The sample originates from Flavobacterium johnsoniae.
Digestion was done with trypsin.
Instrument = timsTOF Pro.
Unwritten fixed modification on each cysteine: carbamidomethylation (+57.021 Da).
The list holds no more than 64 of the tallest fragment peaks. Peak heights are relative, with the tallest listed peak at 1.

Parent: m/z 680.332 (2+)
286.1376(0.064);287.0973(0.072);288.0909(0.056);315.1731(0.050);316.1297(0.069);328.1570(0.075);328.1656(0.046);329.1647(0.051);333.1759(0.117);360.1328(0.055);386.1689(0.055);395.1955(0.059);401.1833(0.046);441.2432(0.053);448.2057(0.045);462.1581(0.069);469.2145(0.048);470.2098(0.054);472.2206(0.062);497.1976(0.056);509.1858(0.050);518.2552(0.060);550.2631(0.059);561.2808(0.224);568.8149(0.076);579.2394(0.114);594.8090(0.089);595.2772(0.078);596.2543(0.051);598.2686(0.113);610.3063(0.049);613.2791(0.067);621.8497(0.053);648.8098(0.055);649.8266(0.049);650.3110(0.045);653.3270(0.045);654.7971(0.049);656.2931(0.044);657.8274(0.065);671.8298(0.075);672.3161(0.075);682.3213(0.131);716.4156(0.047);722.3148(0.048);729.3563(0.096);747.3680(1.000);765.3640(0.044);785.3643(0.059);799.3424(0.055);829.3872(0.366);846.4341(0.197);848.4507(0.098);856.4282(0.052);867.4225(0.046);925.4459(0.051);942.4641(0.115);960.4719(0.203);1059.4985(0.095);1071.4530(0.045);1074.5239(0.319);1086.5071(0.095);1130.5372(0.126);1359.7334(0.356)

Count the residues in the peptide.
Residue count: 12.

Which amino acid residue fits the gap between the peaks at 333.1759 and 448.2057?
The gap is 115.0298, which matches aspartate (D), residue mass 115.0269.

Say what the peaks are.
286.1376 = b3 | 333.1759 = y3 | 441.2432 = internal INNV | 448.2057 = y4 | 472.2206 = y8-NH3++ | 497.1976 = b5-NH3 | 561.2808 = y5 | 595.2772 = b6-H2O | 671.8298 = precursor-NH3++ | 729.3563 = y6-H2O | 747.3680 = y6 | 846.4341 = y7 | 942.4641 = y8-H2O | 960.4719 = y8 | 1074.5239 = y9

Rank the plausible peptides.
1. GDINNVWLDEGK - 0.99

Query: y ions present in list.
y3, y4, y5, y6, y7, y8 and y9.

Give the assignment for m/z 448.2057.
m/z 448.2057 = y4; the last 4 residues (DEGK), charge 1+.

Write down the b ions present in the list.
b3.

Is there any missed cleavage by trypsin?
No.